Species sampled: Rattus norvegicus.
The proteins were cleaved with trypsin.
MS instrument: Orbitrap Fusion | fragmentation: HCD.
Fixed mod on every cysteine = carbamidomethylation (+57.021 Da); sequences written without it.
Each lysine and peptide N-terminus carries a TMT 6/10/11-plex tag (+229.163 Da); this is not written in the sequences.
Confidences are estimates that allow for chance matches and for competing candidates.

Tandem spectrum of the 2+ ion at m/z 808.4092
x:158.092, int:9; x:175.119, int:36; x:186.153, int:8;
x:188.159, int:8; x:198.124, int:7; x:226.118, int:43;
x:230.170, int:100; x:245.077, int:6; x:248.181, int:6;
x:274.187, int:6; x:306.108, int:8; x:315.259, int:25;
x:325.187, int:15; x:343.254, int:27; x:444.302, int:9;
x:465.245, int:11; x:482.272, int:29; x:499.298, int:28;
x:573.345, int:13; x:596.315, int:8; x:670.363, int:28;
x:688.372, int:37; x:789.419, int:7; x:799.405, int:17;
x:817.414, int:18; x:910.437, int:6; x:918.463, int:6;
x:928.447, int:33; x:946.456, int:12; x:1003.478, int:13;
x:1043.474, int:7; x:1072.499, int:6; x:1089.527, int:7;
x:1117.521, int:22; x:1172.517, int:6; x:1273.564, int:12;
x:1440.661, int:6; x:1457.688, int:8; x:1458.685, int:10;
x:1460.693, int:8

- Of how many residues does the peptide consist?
  Its length is 12 residues.

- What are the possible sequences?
  LTEDEEGNPQVR (prob. 0.99)

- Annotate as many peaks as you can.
  cleaved tag	230.170
int(PQ)	226.118
b4	688.372
y1	175.119
y8	928.447
y4-17	482.272
y4	499.298
y6	670.363
b1	343.254
a1	315.259
b8	1117.521
b5	817.414
y7	799.405
int(PQV)	325.187
b7	1003.478
b3	573.345
b6	946.456
y11	1273.564
y1-17	158.092
b2	444.302
y5-17	596.315
y9	1043.474
a5	789.419
a8	1089.527
int(PQ-28)	198.124
int(ED)	245.077
y2	274.187
y10	1172.517
y8-18	910.437
a6	918.463

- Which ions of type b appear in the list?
  b1, b2, b3, b4, b5, b6, b7 and b8.

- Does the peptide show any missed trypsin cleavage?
  No missed cleavages.

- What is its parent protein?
  Ac1164 (Pdhx, Q7TQ85), residues 489 to 500.